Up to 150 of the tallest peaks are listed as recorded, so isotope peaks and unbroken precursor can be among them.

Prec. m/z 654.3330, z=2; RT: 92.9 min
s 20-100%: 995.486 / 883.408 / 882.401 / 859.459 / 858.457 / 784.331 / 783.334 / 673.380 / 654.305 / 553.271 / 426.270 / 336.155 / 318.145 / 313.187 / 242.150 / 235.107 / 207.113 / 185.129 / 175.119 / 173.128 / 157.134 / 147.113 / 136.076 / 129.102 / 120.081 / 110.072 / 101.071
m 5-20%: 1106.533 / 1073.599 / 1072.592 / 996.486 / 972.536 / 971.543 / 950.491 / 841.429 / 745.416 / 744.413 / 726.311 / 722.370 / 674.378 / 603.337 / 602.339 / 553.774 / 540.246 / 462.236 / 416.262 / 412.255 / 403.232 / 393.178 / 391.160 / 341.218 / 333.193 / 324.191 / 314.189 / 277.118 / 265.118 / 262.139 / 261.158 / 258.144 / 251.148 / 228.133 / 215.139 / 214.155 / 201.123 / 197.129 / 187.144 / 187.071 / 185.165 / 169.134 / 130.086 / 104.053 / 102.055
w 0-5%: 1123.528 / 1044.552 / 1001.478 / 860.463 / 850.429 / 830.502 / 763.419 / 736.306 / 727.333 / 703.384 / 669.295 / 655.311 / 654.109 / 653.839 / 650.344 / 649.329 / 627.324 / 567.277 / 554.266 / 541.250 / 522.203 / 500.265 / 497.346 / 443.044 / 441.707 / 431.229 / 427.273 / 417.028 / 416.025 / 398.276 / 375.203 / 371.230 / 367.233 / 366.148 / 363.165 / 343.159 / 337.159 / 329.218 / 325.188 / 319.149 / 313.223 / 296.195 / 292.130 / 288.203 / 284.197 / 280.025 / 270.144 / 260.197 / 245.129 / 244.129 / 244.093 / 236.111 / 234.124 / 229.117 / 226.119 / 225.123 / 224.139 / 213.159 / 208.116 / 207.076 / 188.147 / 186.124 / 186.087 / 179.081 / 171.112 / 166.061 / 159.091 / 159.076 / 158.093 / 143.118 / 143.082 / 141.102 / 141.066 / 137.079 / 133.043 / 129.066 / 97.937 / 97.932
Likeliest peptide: ALQLVGGEFMDK
Confidence: probable, 90%
Modifications: none; Chemical formula: C58H94N14O18S; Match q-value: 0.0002; Source protein: Uncharacterized protein (NEMVEDRAFT_v1g105041, A7S559); Location: 186-197; Species: Nematostella vectensis; Precursor neutral mass: 1306.651 Da; Order not fixed by the main ion series: A1-L2
Annotation:
783.334  y7
313.187  b3
101.071  immonium Q
882.401  y8
157.134  a2
185.129  b2
120.081  immonium F
129.102  y1-18
995.486  y9
784.331  y7 iso1
553.271  y10-18^2
147.113  y1
883.408  y8 iso1
426.270  b4
262.139  y2
393.178  y3
996.486  y9 iso1
540.246  y4
130.086  y1-17
726.311  y6
553.774  y10-18^2 iso1
341.218  int(QLV)
1106.533  y10-17
391.160  int(GGEF)
314.189  b3 iso1
102.055  immonium E
104.053  immonium M
343.159  int(VGGE)
398.276  a4
427.273  b4 iso1
541.250  y4 iso1
1123.528  y10
244.093  int(GGE)
669.295  y5
244.129  y2-18
441.707  y8^2

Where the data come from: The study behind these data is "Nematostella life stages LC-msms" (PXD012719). Organism of origin: Nematostella vectensis. Proteins were cut into peptides with trypsin. How were the spectra acquired? On Q Exactive, using HCD.